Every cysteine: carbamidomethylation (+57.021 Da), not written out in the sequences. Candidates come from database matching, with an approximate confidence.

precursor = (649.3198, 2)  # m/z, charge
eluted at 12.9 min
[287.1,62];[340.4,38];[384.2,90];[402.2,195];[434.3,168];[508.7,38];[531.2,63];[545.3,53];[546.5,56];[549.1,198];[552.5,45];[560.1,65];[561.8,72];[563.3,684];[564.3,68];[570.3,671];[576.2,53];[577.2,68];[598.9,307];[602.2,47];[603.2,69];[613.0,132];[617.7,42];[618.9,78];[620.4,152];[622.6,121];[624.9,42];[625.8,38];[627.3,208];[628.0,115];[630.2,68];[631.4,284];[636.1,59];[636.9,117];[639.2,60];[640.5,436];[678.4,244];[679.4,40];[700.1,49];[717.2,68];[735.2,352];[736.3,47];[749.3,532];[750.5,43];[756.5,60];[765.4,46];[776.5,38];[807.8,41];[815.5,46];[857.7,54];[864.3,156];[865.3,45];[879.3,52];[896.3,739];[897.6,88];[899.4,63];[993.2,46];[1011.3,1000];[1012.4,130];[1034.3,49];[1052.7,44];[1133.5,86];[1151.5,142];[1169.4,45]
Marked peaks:
287.1: b3
384.2: b4-H2O
402.2: b4
434.3: y4
531.2: b5-H2O
545.3: y5-H2O
549.1: b5
563.3: y5
564.3: y5 isotope
570.3: y10^2+
598.9: y11^2+
602.2: b6-H2O
603.2: b6-NH3
620.4: b6
640.5: prec-H2O^2+
678.4: y6
679.4: y6 isotope
717.2: b7-H2O
735.2: b7
736.3: b7 isotope
749.3: y7
750.5: y7 isotope
864.3: b8
865.3: b8 isotope
879.3: y8-NH3
896.3: y8
1011.3: y9
1012.4: y9 isotope
1034.3: b10-H2O
1133.5: b11-H2O
1151.5: b11
Plausible peptides: {"TGKDFADESTVK": "99%"}
Mods: none; Theoretical neutral mass: 1296.6198 Da; Bonds covered: 9 of 11; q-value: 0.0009; Observed mass: 1296.625 Da; Order taken from the database: S9-V11

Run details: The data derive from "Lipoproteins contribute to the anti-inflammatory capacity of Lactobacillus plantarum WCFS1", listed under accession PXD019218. The specimen is from Lactiplantibacillus plantarum WCFS1. Sample conditions: strain: WCFS1; material: culture supernatant proteins; medium: chemically defined medium; extract: TCA precipitation, SDS-PAGE gel slices; genotype: lgt deletion mutant; fraction: gel slice 5. The protease used was trypsin. Recorded with CID fragmentation (instrument: LTQ Orbitrap). Fragment masses are of low resolution, good to about 0.5 m/z.